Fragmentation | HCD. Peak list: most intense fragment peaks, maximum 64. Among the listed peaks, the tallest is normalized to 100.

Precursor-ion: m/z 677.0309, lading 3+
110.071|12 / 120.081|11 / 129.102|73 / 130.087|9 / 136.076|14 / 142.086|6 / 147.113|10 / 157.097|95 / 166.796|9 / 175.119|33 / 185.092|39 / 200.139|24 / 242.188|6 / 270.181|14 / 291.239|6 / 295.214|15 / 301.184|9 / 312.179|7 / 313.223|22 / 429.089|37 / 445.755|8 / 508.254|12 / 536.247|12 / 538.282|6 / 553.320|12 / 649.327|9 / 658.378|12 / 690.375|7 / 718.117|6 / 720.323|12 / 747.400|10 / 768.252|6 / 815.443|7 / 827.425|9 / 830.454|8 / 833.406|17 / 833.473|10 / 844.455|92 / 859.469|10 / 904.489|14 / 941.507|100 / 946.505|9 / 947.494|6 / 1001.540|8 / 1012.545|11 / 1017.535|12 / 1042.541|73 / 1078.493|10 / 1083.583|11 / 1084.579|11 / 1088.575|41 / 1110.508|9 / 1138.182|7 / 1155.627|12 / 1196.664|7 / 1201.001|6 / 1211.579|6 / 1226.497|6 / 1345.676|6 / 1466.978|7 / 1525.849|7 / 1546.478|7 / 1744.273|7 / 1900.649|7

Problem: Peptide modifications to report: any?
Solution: None.

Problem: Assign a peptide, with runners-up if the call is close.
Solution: SPPDSHVLLAAPPGHQLHR (confident, 99%)

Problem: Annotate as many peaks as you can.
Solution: immonium H (110.071), a2 (157.097), y1 (175.119), b2 (185.092), y2 (312.179), int. PDSHV (536.247), y4 (553.320), int. PDSHVL (649.327), y5 (690.375), y6 (747.400), y7-NH3 (827.425), y7 (844.455), y8 (941.507), b9 (946.505), y9 (1012.545), b10 (1017.535), y10 (1083.583), y10 iso1 (1084.579), b11 (1088.575), y11 (1196.664)

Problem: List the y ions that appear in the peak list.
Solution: y1, y2, y4, y5, y6, y7, y8, y9, y10 and y11.

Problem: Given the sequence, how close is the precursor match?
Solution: We calculate m/z 677.0291, so the error is +2.7 ppm.